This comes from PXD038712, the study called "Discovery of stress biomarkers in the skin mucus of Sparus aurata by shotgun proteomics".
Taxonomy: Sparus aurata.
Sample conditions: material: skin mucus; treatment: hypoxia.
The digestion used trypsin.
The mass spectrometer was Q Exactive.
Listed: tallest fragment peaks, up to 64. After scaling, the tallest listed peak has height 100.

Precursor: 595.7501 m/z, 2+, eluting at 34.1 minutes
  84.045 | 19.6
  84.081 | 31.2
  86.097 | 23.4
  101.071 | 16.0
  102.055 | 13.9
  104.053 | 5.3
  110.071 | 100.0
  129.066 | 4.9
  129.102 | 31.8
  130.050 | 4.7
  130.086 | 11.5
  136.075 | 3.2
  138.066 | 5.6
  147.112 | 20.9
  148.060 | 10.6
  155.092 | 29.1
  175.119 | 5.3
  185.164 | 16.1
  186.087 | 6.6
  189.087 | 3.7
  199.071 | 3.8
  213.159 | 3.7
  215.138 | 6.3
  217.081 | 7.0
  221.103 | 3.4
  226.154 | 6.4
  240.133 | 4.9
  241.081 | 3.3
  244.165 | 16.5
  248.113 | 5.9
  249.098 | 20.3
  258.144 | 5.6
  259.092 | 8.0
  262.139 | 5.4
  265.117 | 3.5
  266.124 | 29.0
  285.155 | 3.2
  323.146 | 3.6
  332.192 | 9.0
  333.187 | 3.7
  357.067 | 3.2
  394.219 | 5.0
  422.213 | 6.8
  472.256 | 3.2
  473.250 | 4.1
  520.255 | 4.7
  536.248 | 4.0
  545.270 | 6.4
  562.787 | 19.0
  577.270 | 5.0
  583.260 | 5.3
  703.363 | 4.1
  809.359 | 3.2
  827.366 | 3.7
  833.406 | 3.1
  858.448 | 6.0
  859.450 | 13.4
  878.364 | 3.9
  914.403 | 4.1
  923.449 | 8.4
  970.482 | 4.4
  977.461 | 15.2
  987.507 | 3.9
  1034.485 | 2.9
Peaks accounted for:
148.060,y(1) +E
827.366,b(6)
914.403,b(7) +S
130.050,y(1)-H2O
259.092,y(2)-H2O
583.260,b(4)-H2O
809.359,b(6)-H2O
102.055,a(1)
84.045,imm(E-H2O)
Best match: EWREPESEE
Probability correct: 90%
Molecular formula: C50H71N13O21
Monoisotopic mass: 1189.4887 Da
Error: -2.6 ppm
Bonds covered: 3 of 8
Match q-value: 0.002
Precursor neutral mass: 1189.486 Da
Order not fixed by the main ion series: E1-E6